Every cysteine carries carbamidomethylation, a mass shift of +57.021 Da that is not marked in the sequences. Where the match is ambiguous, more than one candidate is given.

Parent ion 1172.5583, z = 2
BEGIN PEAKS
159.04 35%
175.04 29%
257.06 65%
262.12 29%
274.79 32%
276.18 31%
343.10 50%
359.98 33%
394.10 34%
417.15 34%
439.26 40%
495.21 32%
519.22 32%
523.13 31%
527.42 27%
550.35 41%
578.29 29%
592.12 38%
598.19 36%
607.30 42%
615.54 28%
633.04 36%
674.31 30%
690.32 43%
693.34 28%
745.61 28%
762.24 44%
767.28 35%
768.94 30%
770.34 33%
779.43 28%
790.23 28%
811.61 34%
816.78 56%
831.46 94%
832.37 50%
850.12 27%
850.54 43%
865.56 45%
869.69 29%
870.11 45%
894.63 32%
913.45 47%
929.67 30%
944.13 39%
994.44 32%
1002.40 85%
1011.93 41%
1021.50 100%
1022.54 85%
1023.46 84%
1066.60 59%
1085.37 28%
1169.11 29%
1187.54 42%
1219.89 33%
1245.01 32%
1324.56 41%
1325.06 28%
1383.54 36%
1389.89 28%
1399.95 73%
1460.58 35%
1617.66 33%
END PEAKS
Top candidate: QYFQTESSWSVGLPSEETIR
Probability: 90%
Not ruled out: nothing close
Chemical formula: C104H154N26O36
Mass error: +0.1 ppm
Source protein: Protein serine/threonine phosphatase (Tery_0619, Q118L2)
Protein's organism: Trichodesmium erythraeum
Measured neutral mass: 2343.102 Da
Stretches of unproven order: Q1-F3, Q4-S7, S8-W9, S10-L13, P14-I19
Identified fragments: 175.04: y1; 831.46: y7; 1187.54: y11; 1460.58: y13; 439.26: b3; 779.43: b6-H2O; 159.04: immonium W; 832.37: y7 iso1

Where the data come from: Sample: Trichodesmium erythraeum IMS101. Conditions of this sample: strain: IMS101. Enzymatic digestion was performed using trypsin. Instrument used: Orbitrap Fusion. Fragment m/z values are accurate only to about 0.5.